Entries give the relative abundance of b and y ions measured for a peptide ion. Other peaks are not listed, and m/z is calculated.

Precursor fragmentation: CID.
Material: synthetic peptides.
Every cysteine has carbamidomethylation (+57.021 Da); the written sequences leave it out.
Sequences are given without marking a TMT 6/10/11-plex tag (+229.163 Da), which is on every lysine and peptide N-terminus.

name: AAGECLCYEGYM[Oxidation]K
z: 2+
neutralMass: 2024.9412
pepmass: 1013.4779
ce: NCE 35
301.207, 0.13 = b1+
372.244, 0.19 = b2+
376.276, 0.34 = y1+
429.266, 0.12 = b3+
523.311, 0.10 = y2+
558.308, 0.50 = b4+
598.270, 0.01 = y7++
686.374, 0.06 = y3+
718.339, 0.39 = b5+
734.827, 0.01 = y9++
743.396, 0.47 = y4+
799.349, 0.01 = y10++
827.859, 0.02 = y11++
831.423, 0.46 = b6+
863.378, 0.03 = y12++
872.439, 0.20 = y5+
991.454, 0.69 = b7+
1035.502, 0.17 = y6+
1154.517, 0.36 = b8+
1195.532, 0.28 = y7+
1283.560, 1.00 = b9+
1308.617, 0.14 = y8+
1340.581, 0.20 = b10+
1468.647, 0.20 = y9+
1503.645, 0.35 = b11+
1597.690, 0.04 = y10+
1650.680, 0.08 = b12+
1654.711, 0.15 = y11+
1725.748, 0.13 = y12+

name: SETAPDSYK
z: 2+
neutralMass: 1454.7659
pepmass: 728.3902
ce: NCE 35
317.202, 0.05 = b1+
376.276, 0.15 = y1+
446.245, 0.19 = b2+
539.339, 0.06 = y2+
547.292, 0.23 = b3+
618.330, 0.43 = b4+
626.371, 1.00 = y3+
715.382, 0.02 = b5+
741.398, 0.03 = y4+
830.409, 0.83 = b6+
838.451, 0.67 = y5+
909.488, 0.19 = y6+
917.441, 0.05 = b7+
1010.536, 0.22 = y7+
1080.505, 0.07 = b8+
1139.578, 0.06 = y8+

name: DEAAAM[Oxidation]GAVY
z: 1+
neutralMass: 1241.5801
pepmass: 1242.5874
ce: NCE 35
474.240, 0.08 = b2+
545.277, 0.11 = b3+
616.314, 0.20 = b4+
687.351, 0.29 = b5+
834.386, 0.16 = b6+
891.408, 0.10 = b7+
898.398, 0.32 = y9+
962.445, 0.53 = b8+
1061.513, 1.00 = b9+

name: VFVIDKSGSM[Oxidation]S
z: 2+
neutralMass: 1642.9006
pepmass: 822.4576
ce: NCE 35
329.239, 0.28 = b1+
476.307, 0.26 = b2+
575.375, 0.30 = b3+
580.876, 0.14 = b6++
624.392, 0.28 = b7++
652.903, 0.21 = b8++
688.460, 0.26 = b4+
696.419, 0.44 = b9++
769.936, 0.47 = b10++
803.486, 1.00 = b5+
841.429, 0.63 = y6+
956.456, 0.19 = y7+
1069.540, 0.21 = y8+
1160.744, 0.07 = b6+
1168.608, 0.09 = y9+
1315.677, 0.26 = y10+

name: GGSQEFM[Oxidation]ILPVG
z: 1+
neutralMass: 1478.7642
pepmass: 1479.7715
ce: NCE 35
559.304, 0.02 = b4+
688.346, 0.11 = b5+
835.415, 0.16 = b6+
982.450, 0.19 = b7+
1095.534, 0.44 = b8+
1208.618, 1.00 = b9+
1305.671, 0.03 = b10+
1404.740, 0.24 = b11+

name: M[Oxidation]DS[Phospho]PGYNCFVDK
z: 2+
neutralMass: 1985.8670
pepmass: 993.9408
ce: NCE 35
376.276, 0.30 = y1+
377.206, 0.05 = b1+
491.303, 0.08 = y2+
492.233, 0.15 = b2+
590.371, 0.03 = y3+
659.231, 0.02 = b3+
737.440, 0.06 = y4+
805.842, 0.12 = y11++
813.305, 0.04 = b5+
897.470, 0.08 = y5+
976.368, 0.27 = b6+
1011.513, 0.11 = y6+
1090.411, 0.05 = b7+
1174.576, 0.07 = y7+
1231.598, 0.04 = y8+
1328.651, 1.00 = y9+
1397.510, 0.14 = b9+
1495.649, 0.11 = y10+
1496.579, 0.09 = b10+
1610.676, 0.02 = y11+
1611.606, 0.16 = b11+

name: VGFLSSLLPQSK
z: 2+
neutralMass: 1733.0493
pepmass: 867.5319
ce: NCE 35
329.239, 0.05 = b1+
376.276, 0.04 = y1+
386.260, 0.04 = b2+
463.308, 0.09 = y2+
533.328, 0.14 = b3+
591.366, 0.02 = y3+
646.413, 0.14 = b4+
688.419, 1.00 = y4+
733.445, 0.10 = b5+
801.503, 0.22 = y5+
820.477, 0.12 = b6+
914.587, 0.07 = y6+
933.561, 0.28 = b7+
1001.619, 0.10 = y7+
1046.645, 0.60 = b8+
1088.651, 0.18 = y8+
1201.735, 0.08 = y9+
1271.756, 0.03 = b10+
1348.804, 0.02 = y10+
1358.788, 0.02 = b11+
1405.825, 0.11 = y11+